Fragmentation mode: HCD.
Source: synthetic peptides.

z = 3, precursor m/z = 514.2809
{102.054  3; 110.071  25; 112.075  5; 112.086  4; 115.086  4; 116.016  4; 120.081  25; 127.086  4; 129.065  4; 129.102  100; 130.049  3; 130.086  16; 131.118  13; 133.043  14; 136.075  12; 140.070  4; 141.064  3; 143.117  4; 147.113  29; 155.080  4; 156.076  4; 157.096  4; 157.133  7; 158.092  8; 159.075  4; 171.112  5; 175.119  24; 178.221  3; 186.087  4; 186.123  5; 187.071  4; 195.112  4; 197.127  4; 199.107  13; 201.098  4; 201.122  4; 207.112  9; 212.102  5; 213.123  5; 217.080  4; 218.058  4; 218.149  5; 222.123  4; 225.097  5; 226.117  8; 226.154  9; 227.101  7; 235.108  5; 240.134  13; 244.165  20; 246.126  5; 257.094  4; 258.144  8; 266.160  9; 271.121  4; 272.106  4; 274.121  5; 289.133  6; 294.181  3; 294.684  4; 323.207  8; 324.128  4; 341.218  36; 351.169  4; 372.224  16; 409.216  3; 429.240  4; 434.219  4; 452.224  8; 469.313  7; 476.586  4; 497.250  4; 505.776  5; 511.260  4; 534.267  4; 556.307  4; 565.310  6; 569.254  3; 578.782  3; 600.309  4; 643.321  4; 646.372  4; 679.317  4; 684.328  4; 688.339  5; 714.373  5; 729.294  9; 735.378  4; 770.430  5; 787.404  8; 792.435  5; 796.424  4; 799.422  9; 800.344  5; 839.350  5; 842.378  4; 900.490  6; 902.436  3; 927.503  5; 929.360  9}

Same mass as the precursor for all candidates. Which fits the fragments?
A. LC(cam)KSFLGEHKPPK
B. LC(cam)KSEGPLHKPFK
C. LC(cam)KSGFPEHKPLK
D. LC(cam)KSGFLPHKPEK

LC(cam)KSFLGEHKPPK, option A. Matching b and y ions: 8 for A, 4 for B, 3 for C and 3 for D.

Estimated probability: 99%
Peak labels:
129.10 y1-H2O
341.22 y3
147.11 y1
120.08 immonium F
110.07 immonium H
244.17 y2
130.09 y1-NH3
133.04 immonium C(cam)
226.15 y2-H2O
323.21 y3-H2O
452.22 int GEHK
469.31 y4
246.13 a2
714.37 y12++
171.11 y3++
274.12 b2
792.44 y7
324.13 int GEH
476.59 y12+++
102.05 immonium E